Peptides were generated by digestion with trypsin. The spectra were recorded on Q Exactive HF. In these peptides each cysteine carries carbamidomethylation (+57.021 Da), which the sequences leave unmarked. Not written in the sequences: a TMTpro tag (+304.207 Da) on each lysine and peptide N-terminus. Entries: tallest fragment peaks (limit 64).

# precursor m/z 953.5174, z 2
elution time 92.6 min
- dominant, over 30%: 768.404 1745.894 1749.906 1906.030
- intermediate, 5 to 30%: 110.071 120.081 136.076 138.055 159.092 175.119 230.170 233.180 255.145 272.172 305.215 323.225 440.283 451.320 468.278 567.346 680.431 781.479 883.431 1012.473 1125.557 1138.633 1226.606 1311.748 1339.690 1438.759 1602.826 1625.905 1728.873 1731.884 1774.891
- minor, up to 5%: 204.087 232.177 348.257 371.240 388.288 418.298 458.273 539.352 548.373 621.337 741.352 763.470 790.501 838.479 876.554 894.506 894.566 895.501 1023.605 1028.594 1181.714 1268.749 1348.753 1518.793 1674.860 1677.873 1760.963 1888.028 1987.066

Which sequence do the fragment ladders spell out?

Converting the precursor at m/z 953.5174 (2+) to neutral mass gives 1905.020 Da.

y ions, from the C-terminus, starting at water plus a proton (19.018):
y1 175.119: +156.101 = R
y2 272.172: +97.053 = P
y3 371.240: +99.068 = V
y4 458.273: +87.033 = S
y5 621.337: +163.064 = Y
y6 768.404: +147.067 = F
y7 883.431: +115.027 = D
y8 1012.473: +129.042 = E
y9 1125.557: +113.084 = L/I
y10 1226.606: +101.049 = T
y11 1339.690: +113.084 = L/I
y12 1438.759: +99.069 = V
The last y ion falls 467.27 short of MH+, which corresponds to Y with the terminal +304.21

b ladder from the N-terminus, baseline proton = 1.007:
b1 468.278: +467.271 = Y with the terminal +304.21
b2 567.346: +99.068 = V
b3 680.431: +113.085 = L/I
b4 781.479: +101.048 = T
b5 894.566: +113.087 = L/I
b6 1023.605: +129.039 = E
b7 1138.633: +115.028 = D

The peptide matched here is YVITIEDFYSVPR; its mass is calculated as 1905.021 Da. Telling L from I takes more than these masses.

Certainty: firm, 99%
Peak identities: imm F at 120.081 | imm Y at 136.076 | y(1) at 175.119 | y(2)-NH3 at 255.145 | y(2) at 272.172 | intact tag at 305.215 | y(3) at 371.240 | a(1) at 440.283 | y(4) at 458.273 | b(1) at 468.278 | a(2) at 539.352 | b(2) at 567.346 | y(5) at 621.337 | b(3) at 680.431 | b(4)-H2O at 763.470 | y(6) at 768.404 | b(4) at 781.479 | b(5)-H2O at 876.554 | y(7) at 883.431 | b(5) at 894.566 | y(8) at 1012.473 | b(6) at 1023.605 | y(9) at 1125.557 | b(7) at 1138.633 | y(10) at 1226.606 | y(11) at 1339.690 | y(12) at 1438.759 | parent at 1906.030